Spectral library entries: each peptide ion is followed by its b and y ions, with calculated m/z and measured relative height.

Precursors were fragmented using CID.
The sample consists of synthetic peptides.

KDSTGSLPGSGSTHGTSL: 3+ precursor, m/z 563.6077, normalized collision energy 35
219.134:172 = y_2+
244.129:4 = b_2+
245.119:1 = b_5++
288.635:6 = b_6++
308.158:1 = y_6++
320.182:4 = y_3+
331.161:36 = b_3+
345.177:44 = b_7++
351.674:9 = y_7++
377.203:17 = y_4+
380.185:33 = y_8++
393.703:56 = b_8++
422.214:36 = b_9++
423.701:21 = y_9++
432.209:1 = b_4+
452.212:16 = y_10++
465.730:137 = b_10++
489.230:7 = b_5+
494.241:44 = b_11++
500.738:1000 = y_11++
514.262:125 = y_5+
537.757:37 = b_12++
557.280:41 = y_12++
576.262:74 = b_6+
588.281:7 = b_13++
600.796:2 = y_13++
615.310:45 = y_6+
629.307:6 = y_14++
656.810:72 = b_14++
679.831:1 = y_15++
685.321:14 = b_15++
689.346:785 = b_7+
702.342:60 = y_7+
723.347:7 = y_16++
735.845:724 = b_16++
759.363:122 = y_8+
779.361:630 = b_17++
843.421:29 = b_9+
846.395:22 = y_9+
903.417:53 = y_10+
930.453:22 = b_10+
987.474:7 = b_11+
1000.469:70 = y_11+

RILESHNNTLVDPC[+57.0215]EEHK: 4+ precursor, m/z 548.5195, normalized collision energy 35
181.424:1 = y_4+++
192.142:1 = b_3++
267.118:6 = y_6+++
270.192:4 = b_2+
271.632:1 = y_4++
284.156:31 = b_7+++
284.172:31 = y_2+
300.179:2 = b_5++
322.170:2 = b_8+++
338.483:2 = y_8+++
355.853:19 = b_9+++
368.709:21 = b_6++
376.178:5 = y_9+++
383.277:11 = b_3+
393.547:4 = b_10+++
400.174:729 = y_6++
409.861:3 = y_10+++
413.214:8 = y_3+
425.730:56 = b_7++
457.687:45 = y_7++
482.752:56 = b_8++
497.263:8 = b_13+++
507.221:21 = y_8++
512.319:106 = b_4+
533.275:116 = b_9++
542.257:72 = y_4+
560.586:86 = y_14+++
563.763:7 = y_9++
589.817:173 = b_10++
593.621:1 = b_15+++
599.351:16 = b_5+
603.600:2 = y_15+++
614.287:8 = y_10++
639.352:125 = b_11++
641.295:5 = y_16+++
671.309:52 = y_11++
678.990:14 = y_17+++
682.322:32 = b_17+++
696.865:1000 = b_12++
702.288:41 = y_5+
728.330:43 = y_12++
736.410:36 = b_6+
745.392:11 = b_13++
799.340:109 = y_6+
825.407:7 = b_14++
840.376:3 = y_14++
850.453:8 = b_7+
889.928:2 = b_15++
904.897:1 = y_15++
914.367:41 = y_7+
954.449:9 = b_16++
964.496:2 = b_8+
1013.436:14 = y_8+
1065.544:2 = b_9+
1126.520:1 = y_9+
1178.628:1 = b_10+
1227.567:1 = y_10+
1277.696:1 = b_11+
1392.723:1 = b_12+
1455.653:1 = y_12+

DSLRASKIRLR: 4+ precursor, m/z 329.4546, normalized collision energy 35
144.605:1 = y_2++
148.773:1 = y_3+++
175.119:106 = y_1+
186.468:23 = y_4+++
203.066:45 = b_2+
222.656:4 = y_3++
229.166:7 = y_5+++
236.629:12 = b_4++
253.477:8 = b_7+++
258.177:15 = y_6+++
272.148:17 = b_5++
279.198:65 = y_4++
281.856:15 = y_7+++
288.203:19 = y_2+
291.171:20 = b_8+++
316.150:117 = b_3+
333.889:83 = y_8+++
343.205:65 = b_9+++
343.245:65 = y_5++
371.584:1000 = y_9+++
379.711:11 = b_7++
380.900:16 = b_10+++
386.761:86 = y_6++
400.595:207 = y_10+++
422.280:56 = y_7++
436.253:7 = b_8++
444.304:7 = y_3+
472.251:4 = b_4+
500.330:1 = y_8++
514.304:2 = b_9++
543.289:3 = b_5+
557.388:1 = y_4+
570.846:1 = b_10++
600.388:1 = y_10++
630.321:1 = b_6+
685.483:1 = y_5+

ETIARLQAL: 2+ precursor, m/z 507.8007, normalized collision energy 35
203.139:1000 = y_2+
231.098:82 = b_2+
286.164:31 = b_5++
331.198:173 = y_3+
336.214:6 = y_6++
344.182:42 = b_3+
392.756:232 = y_7++
406.735:127 = b_7++
415.219:72 = b_4+
442.253:922 = b_8++
444.282:242 = y_4+
571.320:112 = b_5+
600.383:388 = y_5+
671.420:419 = y_6+
684.404:136 = b_6+
784.504:263 = y_7+
812.462:566 = b_7+
883.500:74 = b_8+
885.552:10 = y_8+

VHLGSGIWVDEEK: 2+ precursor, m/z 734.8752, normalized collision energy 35
237.135:271 = b_2+
276.150:20 = b_6++
276.155:20 = y_2+
350.219:266 = b_3+
405.198:47 = y_3+
407.240:26 = b_4+
475.266:2 = b_9++
488.243:1 = y_8++
494.272:41 = b_5+
520.225:113 = y_4+
532.780:2 = b_10++
551.294:30 = b_6+
560.269:3 = y_10++
597.301:4 = b_11++
616.812:11 = y_11++
619.293:83 = y_5+
664.378:146 = b_7+
685.341:468 = y_12++
805.373:186 = y_6+
850.457:66 = b_8+
918.457:51 = y_7+
949.525:132 = b_9+
975.478:154 = y_8+
1062.510:119 = y_9+
1064.552:121 = b_10+
1119.532:766 = y_10+
1193.595:111 = b_11+
1232.616:1000 = y_11+
1322.638:48 = b_12+
1369.675:2 = y_12+

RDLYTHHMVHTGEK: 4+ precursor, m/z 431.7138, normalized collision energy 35
147.113:114 = y_1+
167.092:7 = y_3++
191.099:4 = y_5+++
193.113:13 = b_3++
217.616:28 = y_4++
224.122:4 = y_6+++
262.801:24 = b_6+++
272.135:151 = b_2+
274.645:17 = b_4++
276.155:24 = y_2+
286.145:132 = y_5++
308.488:32 = b_7+++
313.489:56 = y_8+++
325.169:23 = b_5++
333.177:108 = y_3+
335.680:21 = y_6++
352.168:15 = b_8+++
359.175:74 = y_9+++
385.191:239 = b_9+++
385.219:239 = b_3+
392.857:154 = y_10+++
393.698:231 = b_6++
401.200:99 = y_7++
434.225:5 = y_4+
447.212:36 = y_11+++
462.228:232 = b_7++
464.559:49 = b_11+++
469.729:214 = y_8++
483.567:63 = b_12+++
484.907:122 = y_12+++
523.249:37 = y_13+++
526.581:1000 = b_13+++
527.748:241 = b_8++
538.259:149 = y_9++
548.283:189 = b_4+
571.283:86 = y_5+
577.282:311 = b_9++
588.783:91 = y_10++
645.812:54 = b_10++
649.330:158 = b_5+
670.314:49 = y_11++
670.352:49 = y_6+
696.336:16 = b_11++
724.846:9 = b_12++
726.856:2 = y_12++
784.370:8 = y_13++
786.389:101 = b_6+
789.368:3 = b_13++
801.392:18 = y_7+
923.448:7 = b_7+
938.451:12 = y_8+
1153.557:1 = b_9+
1339.621:1 = y_11+

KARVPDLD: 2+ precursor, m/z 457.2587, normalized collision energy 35
134.045:66 = y_1+
200.139:36 = b_2+
228.158:22 = b_4++
247.129:225 = y_2+
334.198:472 = b_6++
356.240:50 = b_3+
357.693:151 = y_6++
362.156:37 = y_3+
390.740:1000 = b_7++
393.211:49 = y_7++
459.209:2 = y_4+
552.362:88 = b_5+
558.277:141 = y_5+
667.389:392 = b_6+
714.378:93 = y_6+
780.473:126 = b_7+
785.415:238 = y_7+

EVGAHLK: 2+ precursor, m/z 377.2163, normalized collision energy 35
147.113:75 = y_1+
229.118:304 = b_2+
247.622:23 = b_5++
260.197:102 = y_2+
263.161:127 = y_5++
286.140:93 = b_3+
304.164:42 = b_6++
312.695:130 = y_6++
397.256:126 = y_3+
468.293:59 = y_4+
494.236:48 = b_5+
525.314:1000 = y_5+
607.320:67 = b_6+
624.383:28 = y_6+

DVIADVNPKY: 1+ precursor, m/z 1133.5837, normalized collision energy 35
328.187:63 = b_3+
399.224:204 = b_4+
407.229:672 = y_3+
514.251:437 = b_5+
521.272:677 = y_4+
613.319:597 = b_6+
620.340:1000 = y_5+
727.362:377 = b_7+
735.367:304 = y_6+
806.404:439 = y_7+
824.415:111 = b_8+
919.488:280 = y_8+
952.510:163 = b_9+
1018.557:648 = y_9+

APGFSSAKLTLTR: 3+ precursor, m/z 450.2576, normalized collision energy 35
169.097:54 = b_2+
175.119:11 = y_1+
195.129:3 = y_3++
226.119:8 = b_3+
276.167:16 = y_2+
302.195:26 = y_5++
366.242:7 = y_6++
373.187:30 = b_4+
389.251:68 = y_3+
401.761:11 = y_7++
430.237:58 = b_9++
445.277:9 = y_8++
460.219:2 = b_5+
488.793:124 = y_9++
490.298:106 = y_4+
547.251:6 = b_6+
562.327:59 = y_10++
587.827:6 = b_12++
590.838:1000 = y_11++
603.382:61 = y_5+
618.288:23 = b_7+
639.364:191 = y_12++
731.477:5 = y_6+
746.383:38 = b_8+
802.515:3 = y_7+
859.467:4 = b_9+
889.547:2 = y_8+
960.515:1 = b_10+
976.579:1 = y_9+
1073.599:1 = b_11+